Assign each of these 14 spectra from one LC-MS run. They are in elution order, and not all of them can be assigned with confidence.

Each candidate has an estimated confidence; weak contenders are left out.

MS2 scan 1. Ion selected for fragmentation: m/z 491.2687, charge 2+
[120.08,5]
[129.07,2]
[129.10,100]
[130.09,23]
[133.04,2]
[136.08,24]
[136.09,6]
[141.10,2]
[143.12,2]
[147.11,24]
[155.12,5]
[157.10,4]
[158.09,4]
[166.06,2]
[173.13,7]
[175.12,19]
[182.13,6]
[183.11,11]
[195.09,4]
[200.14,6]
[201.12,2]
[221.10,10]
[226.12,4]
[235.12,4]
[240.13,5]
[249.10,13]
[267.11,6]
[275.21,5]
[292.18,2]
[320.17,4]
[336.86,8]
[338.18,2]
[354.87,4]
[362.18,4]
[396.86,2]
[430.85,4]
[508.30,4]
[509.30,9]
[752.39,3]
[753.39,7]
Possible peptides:
#1 [+26.0157]-HGVLGGC[+57.0215]KK	probable
Monoisotopic mass: 980.5226 Da; Error: +0.3 ppm; Source protein: Transketolase (tkt, Q73N48); Position in protein: 609-617; Observed mass: 980.523 Da; Residues whose order the peaks leave open: H1-G2, L4-C7
Ions assigned:
129.10: y1-H2O
130.09: y1-NH3
133.04: Imm-C(cam)
136.09: a1
147.11: y1
221.10: b2
275.21: y2
292.18: a3
320.17: b3

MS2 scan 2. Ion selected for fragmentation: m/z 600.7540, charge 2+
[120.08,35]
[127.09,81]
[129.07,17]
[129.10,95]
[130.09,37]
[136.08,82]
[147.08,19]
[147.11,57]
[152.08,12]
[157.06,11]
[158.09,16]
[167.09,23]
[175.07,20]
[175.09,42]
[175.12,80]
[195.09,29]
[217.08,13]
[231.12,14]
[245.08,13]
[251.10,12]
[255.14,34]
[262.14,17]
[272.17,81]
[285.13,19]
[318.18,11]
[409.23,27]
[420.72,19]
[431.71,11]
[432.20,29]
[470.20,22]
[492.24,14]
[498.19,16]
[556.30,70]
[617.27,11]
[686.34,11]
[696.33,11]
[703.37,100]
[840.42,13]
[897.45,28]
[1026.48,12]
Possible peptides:
#1 AMDEFNSSNGK via the M+1 peak	possible
Observed mass: 1199.493 Da (M+1 peak)
Ions assigned:
120.08: Imm-F
129.10: y1-H2O
130.09: y1-NH3
147.11: y1
175.09: a2
318.18: y3
492.24: y5

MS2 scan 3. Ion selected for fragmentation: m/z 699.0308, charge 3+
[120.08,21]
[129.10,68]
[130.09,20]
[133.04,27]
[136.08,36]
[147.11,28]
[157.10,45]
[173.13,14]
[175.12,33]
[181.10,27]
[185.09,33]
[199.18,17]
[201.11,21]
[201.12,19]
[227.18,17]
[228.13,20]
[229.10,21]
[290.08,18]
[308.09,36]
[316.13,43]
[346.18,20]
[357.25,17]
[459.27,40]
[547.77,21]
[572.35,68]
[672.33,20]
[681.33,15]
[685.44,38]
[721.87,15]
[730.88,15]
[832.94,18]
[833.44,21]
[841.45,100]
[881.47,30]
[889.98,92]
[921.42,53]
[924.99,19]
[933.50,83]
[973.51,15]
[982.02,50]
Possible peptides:
#1 MPSPPGRVEENSQIIINGR via the M+1 peak	confident
Monoisotopic mass: 2093.0688 Da; Source protein: Oligopeptide/dipeptide ABC transporter, ATP-binding protein (TDE_1075, Q73NS7); Position in protein: 60-78; Observed mass: 2094.071 Da (M+1 peak); Residues whose order the peaks leave open: P5-Q13, N17-G18
Ions assigned:
157.10: PS-CO internal
175.12: y1
185.09: PS internal
199.18: II-CO internal
201.11: a2
227.18: II internal
228.13: IN internal
229.10: b2
316.13: b3
346.18: y3
459.27: y4
572.35: y5
685.44: y6
832.94: y15-NH3^2
833.44: y15-NH3^2 13C
841.45: y15^2
881.47: y16-NH3^2
889.98: y16^2
924.99: y17-NH3^2
933.50: y17^2
973.51: y18-NH3^2
982.02: y18^2

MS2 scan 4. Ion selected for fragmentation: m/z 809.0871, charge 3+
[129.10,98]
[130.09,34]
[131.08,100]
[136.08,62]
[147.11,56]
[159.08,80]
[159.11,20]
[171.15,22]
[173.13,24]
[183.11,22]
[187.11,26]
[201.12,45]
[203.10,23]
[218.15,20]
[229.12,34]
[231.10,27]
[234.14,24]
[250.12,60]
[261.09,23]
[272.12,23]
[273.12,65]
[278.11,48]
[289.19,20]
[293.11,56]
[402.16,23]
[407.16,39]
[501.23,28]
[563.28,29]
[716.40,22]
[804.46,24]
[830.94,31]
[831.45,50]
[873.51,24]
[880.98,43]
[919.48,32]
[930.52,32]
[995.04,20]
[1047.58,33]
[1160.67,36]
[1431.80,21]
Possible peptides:
#1 SANYEVVTEGN[+0.9840]VIKDKLNNTSK via the M+1 peak	probable
Monoisotopic mass: 2423.2180 Da; Source protein: Alpha-2-macroglobulin family protein (TDE_2137, Q73KT0); Position in protein: 1626-1647; Observed mass: 2424.239 Da (M+1 peak); Residues whose order the peaks leave open: S1-A2, T8-E9, G10-V12, K16-L17, N18-T20
Ions assigned:
129.10: y1-H2O
130.09: y1-NH3
131.08: a2
136.08: Imm-Y
147.11: y1
159.08: b2
173.13: VT-CO internal
183.11: VT-H2O internal
201.12: VT internal
203.10: TE-CO internal
229.12: EV internal
231.10: TE internal
234.14: y2
250.12: NY-CO internal
272.12: GN[+0.9840]V internal
273.12: b3
278.11: NY internal
293.11: YE internal
407.16: NYE internal
563.28: y5
716.40: y13^2
804.46: y7
831.45: y15^2
880.98: y16^2
919.48: y8
930.52: y17^2
995.04: y18^2
1047.58: y9
1160.67: y10
1431.80: y13

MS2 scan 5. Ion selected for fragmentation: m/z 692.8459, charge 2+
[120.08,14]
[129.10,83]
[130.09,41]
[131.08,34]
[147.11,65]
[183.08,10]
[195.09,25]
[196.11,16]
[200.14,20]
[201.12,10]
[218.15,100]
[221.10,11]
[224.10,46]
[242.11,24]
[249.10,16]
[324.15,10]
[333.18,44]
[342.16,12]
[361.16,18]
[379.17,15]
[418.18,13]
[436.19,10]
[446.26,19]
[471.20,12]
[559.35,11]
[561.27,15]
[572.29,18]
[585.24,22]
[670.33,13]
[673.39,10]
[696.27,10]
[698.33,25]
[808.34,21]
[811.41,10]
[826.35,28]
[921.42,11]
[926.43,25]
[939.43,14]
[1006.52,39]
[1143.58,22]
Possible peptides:
#1 [+42.0106]-AQHGFENLLDAK	probable
Monoisotopic mass: 1383.6783 Da; Error: -0.7 ppm; Source protein: Major outer sheath protein (TDE_0405, F7IWF6); Position in protein: 46-57; Observed mass: 1383.677 Da; Residues whose order the peaks leave open: A1-Q2, F5-E6
Ions assigned:
120.08: Imm-F
129.10: y1-H2O
130.09: y1-NH3
147.11: y1
195.09: HG internal
200.14: y2-H2O
201.12: y2-NH3
218.15: y2
224.10: b2-H2O
242.11: b2
333.18: y3
342.16: HGF internal
361.16: b3-H2O
379.17: b3
418.18: b4-H2O
436.19: b4
446.26: y4
471.20: HGFE internal
559.35: y5
572.29: y10^2
673.39: y6
808.34: b7-H2O
826.35: b7
921.42: b8-H2O
939.43: b8
1006.52: y9
1143.58: y10

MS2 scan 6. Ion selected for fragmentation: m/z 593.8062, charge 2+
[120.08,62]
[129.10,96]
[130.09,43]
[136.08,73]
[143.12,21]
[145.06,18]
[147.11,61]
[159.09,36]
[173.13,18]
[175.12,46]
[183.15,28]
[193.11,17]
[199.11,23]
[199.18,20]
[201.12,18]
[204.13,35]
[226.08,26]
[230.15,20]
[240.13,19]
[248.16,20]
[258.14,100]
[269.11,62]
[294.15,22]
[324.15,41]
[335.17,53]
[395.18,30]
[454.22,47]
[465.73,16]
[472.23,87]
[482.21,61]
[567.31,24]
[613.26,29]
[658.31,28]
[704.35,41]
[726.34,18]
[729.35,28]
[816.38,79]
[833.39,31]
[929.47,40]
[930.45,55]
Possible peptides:
#1 SGILSAWHMGK	confident
Monoisotopic mass: 1185.5965 Da; Error: +1.2 ppm; Source protein: Glycine reductase complex protein GrdC (grdC, Q73R51); Position in protein: 195-205; Observed mass: 1185.598 Da; Residues whose order the peaks leave open: S1-G2
Ions assigned:
129.10: y1-H2O
130.09: y1-NH3
145.06: b2
147.11: y1
159.09: Imm-W
173.13: LS-CO internal
201.12: LS internal
204.13: y2
230.15: a3
240.13: b3-H2O
258.14: b3
269.11: HM internal
324.15: WH internal
335.17: y3
395.18: AWH internal
454.22: y4-H2O
472.23: y4
482.21: SAWH internal
658.31: y5
729.35: y6
816.38: y7
929.47: y8

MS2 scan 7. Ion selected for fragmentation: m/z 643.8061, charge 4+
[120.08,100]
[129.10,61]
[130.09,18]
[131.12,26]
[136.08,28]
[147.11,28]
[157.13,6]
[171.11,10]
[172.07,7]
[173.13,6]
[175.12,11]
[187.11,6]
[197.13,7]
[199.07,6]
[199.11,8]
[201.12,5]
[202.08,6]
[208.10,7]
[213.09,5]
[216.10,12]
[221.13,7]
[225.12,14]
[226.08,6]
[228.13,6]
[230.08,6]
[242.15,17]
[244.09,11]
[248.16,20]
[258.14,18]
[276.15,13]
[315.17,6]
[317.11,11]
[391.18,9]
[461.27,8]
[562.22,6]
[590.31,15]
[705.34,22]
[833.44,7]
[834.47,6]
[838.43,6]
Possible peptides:
#1 NEGNFSTFSNDVQNALKN[+0.9840]AKDEK via the M+1 peak	probable
Monoisotopic mass: 2570.1885 Da; Source protein: Outer membrane protein beta-barrel domain-containing protein (TDE_2673, Q73JA2); Position in protein: 41-63; Observed mass: 2571.195 Da (M+1 peak); Residues whose order the peaks leave open: N1-E2, G3-F5, S6-L16, A19-K20
Ions assigned:
120.08: Imm-F
129.10: y1-H2O
130.09: y1-NH3
147.11: y1
172.07: GN internal
202.08: SN internal
216.10: a2
226.08: b2-H2O
228.13: VQ internal
230.08: ND internal
244.09: b2
258.14: y2-H2O
276.15: y2
315.17: KN[+0.9840]A internal
317.11: SND internal
391.18: y3
562.22: b5
590.31: y5
705.34: y6
833.44: y7

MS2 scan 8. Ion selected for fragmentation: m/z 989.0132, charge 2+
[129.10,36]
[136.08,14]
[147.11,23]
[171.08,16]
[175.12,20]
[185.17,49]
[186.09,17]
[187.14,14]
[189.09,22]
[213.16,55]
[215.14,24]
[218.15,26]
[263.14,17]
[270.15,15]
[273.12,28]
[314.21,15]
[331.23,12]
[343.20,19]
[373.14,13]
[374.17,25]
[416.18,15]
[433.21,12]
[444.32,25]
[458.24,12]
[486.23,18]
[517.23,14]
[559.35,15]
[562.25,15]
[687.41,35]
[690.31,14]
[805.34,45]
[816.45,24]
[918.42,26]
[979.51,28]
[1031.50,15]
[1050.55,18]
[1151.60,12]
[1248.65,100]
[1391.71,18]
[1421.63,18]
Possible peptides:
#1 VLTSGQE[+14.0157]PTAYEGADLIAK	probable
Monoisotopic mass: 1976.0102 Da; Error: +0.8 ppm; Source protein: PF03932 family protein CutC (cutC, Q73KH5); Position in protein: 147-165; Observed mass: 1976.012 Da; Residues whose order the peaks leave open: V1-L2, S4-Q6, G13-A14
Ions assigned:
129.10: y1-H2O
136.08: Imm-Y
147.11: y1
171.08: TS-H2O internal
185.17: a2
186.09: GQ internal
187.14: LT-CO internal
189.09: TS internal
213.16: b2
215.14: LT internal
218.15: y2
270.15: PTA internal
273.12: SGQ internal
314.21: b3
331.23: y3
374.17: TSGQ internal
416.18: SGQE[+14.0157] internal
433.21: PTAY internal
444.32: y4
559.35: y5
562.25: PTAYE internal
687.41: y7
816.45: y8
979.51: y9
1050.55: y10
1151.60: y11
1248.65: y12
1391.71: y13

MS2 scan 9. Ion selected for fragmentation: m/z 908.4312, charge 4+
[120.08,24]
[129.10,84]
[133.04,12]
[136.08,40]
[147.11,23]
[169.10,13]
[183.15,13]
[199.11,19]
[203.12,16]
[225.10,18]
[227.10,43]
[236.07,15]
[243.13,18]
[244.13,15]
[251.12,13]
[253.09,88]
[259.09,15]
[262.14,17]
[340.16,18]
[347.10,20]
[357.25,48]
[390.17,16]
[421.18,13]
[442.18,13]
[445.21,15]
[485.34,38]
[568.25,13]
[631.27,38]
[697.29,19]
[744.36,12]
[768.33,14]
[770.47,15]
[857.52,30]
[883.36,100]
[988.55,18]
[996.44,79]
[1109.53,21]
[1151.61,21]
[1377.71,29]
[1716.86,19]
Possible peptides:
#1 DHPAFEADIIEEAC[+57.0215]GEKPNQPEYMSGLDKPIK via the M+2 peak	confident
Monoisotopic mass: 3627.6861 Da; Source protein: Threonine synthase, putative (TDE_2676, Q73J99); Position in protein: 385-416; Observed mass: 3629.696 Da (M+2 peak); Residues whose order the peaks leave open: D1-H2, P3-A4, E11-K17, P18-Q20, P21-E22, M24-S25, G26-D28, P30-I31
Ions assigned:
120.08: Imm-F
129.10: y1-H2O
133.04: Imm-C(cam)
136.08: Imm-Y
147.11: y1
169.10: PA internal
199.11: PE-CO internal
225.10: a2
227.10: PE internal
243.13: IE internal
244.13: DK internal
253.09: b2
259.09: EE internal
340.16: PNQ internal
347.10: C[+57.0215]GE internal
357.25: y3
390.17: PEY internal
421.18: b4
442.18: b8^2
445.21: PAFE internal
485.34: y4
568.25: b5
631.27: PAFEAD internal
697.29: b6
768.33: b7
770.47: y7
883.36: b8
988.55: y9
996.44: b9
1109.53: b10
1151.61: y10
1377.71: y12
1716.86: y15

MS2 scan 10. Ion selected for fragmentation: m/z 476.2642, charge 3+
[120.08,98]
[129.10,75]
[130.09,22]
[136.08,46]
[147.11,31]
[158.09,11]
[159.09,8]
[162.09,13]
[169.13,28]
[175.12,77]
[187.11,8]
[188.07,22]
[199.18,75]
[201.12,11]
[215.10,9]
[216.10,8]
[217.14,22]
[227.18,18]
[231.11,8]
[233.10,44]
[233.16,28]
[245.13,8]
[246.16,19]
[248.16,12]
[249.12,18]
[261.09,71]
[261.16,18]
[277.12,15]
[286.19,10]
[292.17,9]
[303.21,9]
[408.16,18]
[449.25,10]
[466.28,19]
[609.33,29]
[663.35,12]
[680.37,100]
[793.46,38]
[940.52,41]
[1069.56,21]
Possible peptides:
#1 IIMEFIAE[+14.0157]YKR	probable
Monoisotopic mass: 1425.7690 Da; Error: +1.2 ppm; Source protein: Uncharacterized protein (TDE_1237, Q73NB8); Position in protein: 78-88; Observed mass: 1425.771 Da; Residues whose order the peaks leave open: none
Ions assigned:
120.08: Imm-F
136.08: Imm-Y
158.09: y1-NH3
175.12: y1
187.11: AE[+14.0157]-CO internal
199.18: a2
215.10: AE[+14.0157] internal
217.14: IM-CO internal
227.18: b2
233.10: ME-CO internal
233.16: FI-CO internal
245.13: IM internal
249.12: EF-CO internal
261.09: ME internal
261.16: FI internal
277.12: EF internal
286.19: y2-NH3
292.17: YK internal
303.21: y2
408.16: MEF internal
449.25: y3-NH3
466.28: y3
609.33: y4
663.35: y5-NH3
680.37: y5
793.46: y6
940.52: y7
1069.56: y8

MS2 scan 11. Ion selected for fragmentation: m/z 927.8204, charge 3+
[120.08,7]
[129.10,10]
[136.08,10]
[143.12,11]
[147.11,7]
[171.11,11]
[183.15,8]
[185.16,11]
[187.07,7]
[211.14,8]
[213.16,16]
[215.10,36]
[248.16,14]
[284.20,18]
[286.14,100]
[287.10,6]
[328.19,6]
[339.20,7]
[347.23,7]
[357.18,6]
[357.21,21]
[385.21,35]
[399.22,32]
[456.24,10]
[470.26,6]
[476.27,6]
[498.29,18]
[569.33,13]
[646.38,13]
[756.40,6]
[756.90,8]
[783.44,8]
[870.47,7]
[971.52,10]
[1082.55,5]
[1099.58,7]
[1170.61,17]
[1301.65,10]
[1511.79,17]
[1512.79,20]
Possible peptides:
#1 VDAVIVALGNDSNPLMAQTSHGLEVTK via the M+2 peak	probable
Monoisotopic mass: 2778.4222 Da; Source protein: Glutamate synthase (NADPH), homotetrameric (gltA, Q73QN6); Position in protein: 426-452; Observed mass: 2780.439 Da (M+2 peak); Residues whose order the peaks leave open: V1-D2, V6-N13, P14-L15, G22-L23
Ions assigned:
129.10: y1-H2O
143.12: AV-CO internal
147.11: y1
171.11: AV internal
183.15: PL-CO internal
185.16: VI-CO internal
187.07: DA internal
211.14: PL internal
213.16: VI internal
215.10: b2
248.16: y2
284.20: AVI internal
286.14: b3
287.10: GND internal
347.23: y3
357.21: a4
385.21: b4
399.22: DAVI internal
476.27: y4
498.29: b5
646.38: y6
756.40: y14^2
756.90: y14^2 13C
783.44: y7
870.47: y8
971.52: y9
1082.55: y10-NH3
1099.58: y10
1170.61: y11
1301.65: y12
1511.79: y14
1512.79: y14 13C

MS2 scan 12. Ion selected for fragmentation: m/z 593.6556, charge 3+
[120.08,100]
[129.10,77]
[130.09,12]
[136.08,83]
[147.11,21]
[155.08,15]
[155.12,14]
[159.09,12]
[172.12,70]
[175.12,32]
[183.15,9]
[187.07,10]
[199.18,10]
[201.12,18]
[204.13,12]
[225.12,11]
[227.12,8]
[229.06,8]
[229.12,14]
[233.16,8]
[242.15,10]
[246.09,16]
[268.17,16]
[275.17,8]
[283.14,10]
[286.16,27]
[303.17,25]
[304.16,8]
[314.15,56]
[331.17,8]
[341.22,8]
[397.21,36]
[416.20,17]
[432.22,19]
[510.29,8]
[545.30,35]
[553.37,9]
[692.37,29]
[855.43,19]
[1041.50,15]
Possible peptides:
#1 KVPGLEIGEYFLQER via the M+1 peak	confident
Monoisotopic mass: 1776.9410 Da; Source protein: Sigma factor regulatory protein, putative (TDE_1123, Q73NM9); Position in protein: 343-357; Observed mass: 1777.945 Da (M+1 peak); Residues whose order the peaks leave open: K1-I7, G8-E9
Ions assigned:
120.08: Imm-F
136.08: Imm-Y
175.12: y1
268.17: PGL internal
304.16: y2
397.21: PGLE internal
432.22: y3
510.29: PGLEI internal
545.30: y4
692.37: y5
855.43: y6
1041.50: y8

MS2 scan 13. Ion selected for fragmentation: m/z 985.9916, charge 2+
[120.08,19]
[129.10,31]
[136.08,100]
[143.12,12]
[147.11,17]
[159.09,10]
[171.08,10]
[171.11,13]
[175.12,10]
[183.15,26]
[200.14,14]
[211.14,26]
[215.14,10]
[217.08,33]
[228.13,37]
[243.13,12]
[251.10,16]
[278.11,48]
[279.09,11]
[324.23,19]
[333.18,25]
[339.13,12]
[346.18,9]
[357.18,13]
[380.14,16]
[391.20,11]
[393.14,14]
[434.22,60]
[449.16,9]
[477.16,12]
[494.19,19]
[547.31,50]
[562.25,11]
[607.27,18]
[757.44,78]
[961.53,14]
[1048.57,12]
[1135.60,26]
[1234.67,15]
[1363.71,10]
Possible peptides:
#1 TDYNLEVSSGFPILTGEK via the M+1 peak	confident
Monoisotopic mass: 1968.9680 Da; Source protein: Uncharacterized protein (TDE_1941, Q73LC4); Position in protein: 660-677; Observed mass: 1969.969 Da (M+1 peak); Residues whose order the peaks leave open: T1-D2, G10-F11, P12-I13, G16-E17
Ions assigned:
120.08: Imm-F
129.10: y1-H2O
136.08: Imm-Y
147.11: y1
183.15: PI-CO internal
200.14: NL-CO internal
211.14: PI internal
215.14: LT internal
217.08: b2
228.13: NL internal
243.13: LE internal
278.11: YN internal
324.23: PIL internal
333.18: y3
357.18: NLE internal
380.14: b3
391.20: YNL internal
393.14: DYN internal
434.22: y4
477.16: b4-NH3
494.19: b4
547.31: y5
607.27: b5
757.44: y7
961.53: y9
1048.57: y10
1135.60: y11
1234.67: y12
1363.71: y13

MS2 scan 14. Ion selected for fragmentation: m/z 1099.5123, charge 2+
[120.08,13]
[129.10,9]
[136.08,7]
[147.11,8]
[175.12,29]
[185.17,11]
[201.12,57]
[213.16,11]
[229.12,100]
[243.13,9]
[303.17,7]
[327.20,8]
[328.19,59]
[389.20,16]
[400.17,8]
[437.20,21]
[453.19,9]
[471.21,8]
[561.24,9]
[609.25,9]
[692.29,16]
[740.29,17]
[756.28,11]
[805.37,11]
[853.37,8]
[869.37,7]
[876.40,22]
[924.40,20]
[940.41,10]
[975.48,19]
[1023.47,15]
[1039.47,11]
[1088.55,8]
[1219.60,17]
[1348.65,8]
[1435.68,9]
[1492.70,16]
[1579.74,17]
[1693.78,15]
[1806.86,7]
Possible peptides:
#1 DIVLNSGSEM[+15.9949]IVAIMGDMMR	probable
Monoisotopic mass: 2197.0251 Da; Error: -6.9 ppm; Source protein: Formate--tetrahydrofolate ligase (fhs, Q73RR6); Position in protein: 511-530; Observed mass: 2197.010 Da; Residues whose order the peaks leave open: D1-I2, L4-I11, G16-D17
Ions assigned:
175.12: y1
185.17: IV-CO internal
201.12: a2
213.16: IV internal
229.12: b2
327.20: VLN internal
328.19: b3
437.20: y3
609.25: y5
740.29: y6
853.37: y7
924.40: y8
1023.47: y9
1219.60: y11-CH4SO
1348.65: y12-CH4SO
1492.70: y14-CH4SO
1693.78: y16-CH4SO
1806.86: y17-CH4SO

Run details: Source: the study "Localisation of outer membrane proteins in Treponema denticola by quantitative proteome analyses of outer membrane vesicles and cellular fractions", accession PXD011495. Species sampled: Treponema denticola ATCC 35405. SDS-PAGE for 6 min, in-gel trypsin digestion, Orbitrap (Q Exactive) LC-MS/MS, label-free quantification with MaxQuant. Sample conditions: strain: ATCC 35405. Peptides were produced with trypsin as the protease. These spectra were measured on Q Exactive.